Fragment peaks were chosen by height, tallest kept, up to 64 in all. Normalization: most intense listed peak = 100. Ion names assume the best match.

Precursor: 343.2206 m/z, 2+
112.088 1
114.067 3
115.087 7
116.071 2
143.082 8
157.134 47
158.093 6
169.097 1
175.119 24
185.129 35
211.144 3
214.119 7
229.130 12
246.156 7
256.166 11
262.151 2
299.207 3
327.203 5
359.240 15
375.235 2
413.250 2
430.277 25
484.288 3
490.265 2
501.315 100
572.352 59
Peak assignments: 175.119 y1 +R; 246.156 y2 +A; 359.240 y3 +L; 430.277 y4 +A; 501.315 y5 +A; 572.352 y6 +A; 185.129 b2 +LA; 256.166 b3 +A; 327.203 b4 +A; 158.093 y1-NH3; 229.130 y2-NH3; 413.250 y4-NH3; 484.288 y5-NH3; 157.134 a2; 299.207 a4; 115.087 int AA-CO; 143.082 int AA; 214.119 int AAA; 112.088 immonium R-NH3
Best match: LAAALAR (0.99)
PTMs: none; Matched intensity: 96%; Cleavages seen: 6 of 6; Neutral mass: 684.427 Da; Order not shown by the fragments: none

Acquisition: Organism: Homo sapiens. Ions fragmented via HCD.